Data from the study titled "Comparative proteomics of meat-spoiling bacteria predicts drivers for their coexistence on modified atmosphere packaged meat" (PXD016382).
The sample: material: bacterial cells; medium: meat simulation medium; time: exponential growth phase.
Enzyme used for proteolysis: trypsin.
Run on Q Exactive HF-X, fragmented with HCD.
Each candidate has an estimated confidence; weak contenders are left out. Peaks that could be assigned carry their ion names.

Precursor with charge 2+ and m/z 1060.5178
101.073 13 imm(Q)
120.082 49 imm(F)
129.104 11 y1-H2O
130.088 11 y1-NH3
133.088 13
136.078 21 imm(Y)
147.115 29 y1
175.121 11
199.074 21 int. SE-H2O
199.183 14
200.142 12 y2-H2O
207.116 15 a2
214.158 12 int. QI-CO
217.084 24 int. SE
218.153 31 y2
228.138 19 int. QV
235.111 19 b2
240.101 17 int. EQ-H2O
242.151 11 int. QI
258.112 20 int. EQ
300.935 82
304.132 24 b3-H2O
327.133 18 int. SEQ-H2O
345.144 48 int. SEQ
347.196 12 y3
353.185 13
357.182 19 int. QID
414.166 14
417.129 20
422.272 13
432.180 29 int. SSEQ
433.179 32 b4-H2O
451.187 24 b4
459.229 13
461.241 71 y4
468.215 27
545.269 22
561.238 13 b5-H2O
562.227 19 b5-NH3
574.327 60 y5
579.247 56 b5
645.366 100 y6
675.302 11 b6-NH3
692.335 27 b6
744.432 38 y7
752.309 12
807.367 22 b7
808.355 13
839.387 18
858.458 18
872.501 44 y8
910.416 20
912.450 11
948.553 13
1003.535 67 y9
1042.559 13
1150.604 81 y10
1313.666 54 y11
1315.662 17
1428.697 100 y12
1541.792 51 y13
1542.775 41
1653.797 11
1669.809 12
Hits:
  FSSEQIDYFMQVALNEAK | 0.99
Modifications: none; Molecular formula: C95H142N22O31S; Matched intensity: 75%; Bond coverage: 15 of 17; Order not shown by the fragments: F1-S2, S3-E4